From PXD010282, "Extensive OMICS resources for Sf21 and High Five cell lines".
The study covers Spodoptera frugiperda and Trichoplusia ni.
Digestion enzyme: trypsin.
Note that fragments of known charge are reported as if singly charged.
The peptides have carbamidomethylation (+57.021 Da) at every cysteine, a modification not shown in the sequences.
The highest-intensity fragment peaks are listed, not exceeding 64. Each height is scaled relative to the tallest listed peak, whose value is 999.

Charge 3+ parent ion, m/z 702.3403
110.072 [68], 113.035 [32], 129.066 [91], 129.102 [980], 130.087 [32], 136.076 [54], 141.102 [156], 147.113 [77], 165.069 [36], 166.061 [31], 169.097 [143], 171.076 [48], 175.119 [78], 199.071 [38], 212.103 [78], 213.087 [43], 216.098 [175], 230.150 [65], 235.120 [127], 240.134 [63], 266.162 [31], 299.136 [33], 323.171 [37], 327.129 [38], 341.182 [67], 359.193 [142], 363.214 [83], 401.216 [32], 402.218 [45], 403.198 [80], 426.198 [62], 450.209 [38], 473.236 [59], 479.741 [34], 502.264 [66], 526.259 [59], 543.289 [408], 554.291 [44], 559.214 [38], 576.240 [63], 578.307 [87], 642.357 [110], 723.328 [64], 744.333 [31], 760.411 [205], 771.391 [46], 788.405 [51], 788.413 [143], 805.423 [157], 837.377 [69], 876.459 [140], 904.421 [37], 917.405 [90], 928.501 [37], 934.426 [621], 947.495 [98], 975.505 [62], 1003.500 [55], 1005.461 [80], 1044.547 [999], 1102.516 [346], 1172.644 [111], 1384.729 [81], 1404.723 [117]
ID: TNPHKPDNVPAPNSYNPDK
Posterior probability: 99%
Modifications: none
Precursor error: +0.8 ppm
Share of listed intensity explained: 46%
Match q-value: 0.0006
Observed mass: 2103.999 Da
Fragment ions: 110.072 imm(H); 129.102 y1-H2O; 130.087 y1-NH3; 136.076 imm(Y); 147.113 y1; 199.071 b2-NH3; 216.098 b2; 299.136 internal PNS; 327.129 internal PDN; 341.182 y3-H2O; 359.193 y3; 363.214 internal PHK; 426.198 internal PDNV; 450.209 b4; 473.236 y4; 576.240 internal PNSYN; 578.307 b5; 723.328 y6; 837.377 y7; 904.421 b8; 917.405 y8-NH3; 934.426 y8; 975.505 a9; 1003.500 b9; 1005.461 y9; 1102.516 y10